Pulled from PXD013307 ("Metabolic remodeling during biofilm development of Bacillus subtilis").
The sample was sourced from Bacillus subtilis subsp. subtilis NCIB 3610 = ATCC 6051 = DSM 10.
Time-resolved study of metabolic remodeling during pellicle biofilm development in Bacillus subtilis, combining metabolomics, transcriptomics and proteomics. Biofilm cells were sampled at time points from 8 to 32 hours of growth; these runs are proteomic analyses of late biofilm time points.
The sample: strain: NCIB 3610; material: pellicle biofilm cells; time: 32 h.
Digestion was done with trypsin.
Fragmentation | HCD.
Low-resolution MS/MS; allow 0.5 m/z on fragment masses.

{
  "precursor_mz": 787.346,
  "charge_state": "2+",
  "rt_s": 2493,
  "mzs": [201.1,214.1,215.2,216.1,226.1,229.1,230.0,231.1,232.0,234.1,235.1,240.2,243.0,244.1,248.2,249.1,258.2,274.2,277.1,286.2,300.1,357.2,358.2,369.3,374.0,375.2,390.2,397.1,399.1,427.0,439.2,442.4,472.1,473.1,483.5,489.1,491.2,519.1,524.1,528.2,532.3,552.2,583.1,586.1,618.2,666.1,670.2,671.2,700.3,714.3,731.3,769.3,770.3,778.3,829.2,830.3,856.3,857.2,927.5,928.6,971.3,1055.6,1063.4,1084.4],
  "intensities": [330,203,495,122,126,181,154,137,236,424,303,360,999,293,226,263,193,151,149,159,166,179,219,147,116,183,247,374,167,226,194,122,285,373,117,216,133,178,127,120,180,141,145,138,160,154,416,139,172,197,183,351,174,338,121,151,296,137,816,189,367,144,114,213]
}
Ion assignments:
234.1	y2+ +SK
397.1	y3+ +Y
583.1	y4+ +W
670.2	y5+ +S
769.3	y6+ +V
856.3	y7+ +S
971.3	y8+ +D
1084.4	y9+ +L
375.2	b3+ +QMD
243.0	b2-NH3+
472.1	b4-H2O+
473.1	b4-NH3+
586.1	b5-NH3+
232.0	a2+
778.3	p-H2O++
671.2	y5+ isotope
770.3	y6+ isotope
857.2	y7+ isotope
Candidates, best first:
1) QMDDLDSVSWYSK: 99%
Modifications: none; Molecular formula: C68H100N16O25S; Calculated monoisotopic mass: 1572.6766 Da; Explained intensity: 38%; Bonds covered: 9 of 12; From protein: Glycine oxidase (thiO, O31616); Neutral mass: 1572.677 Da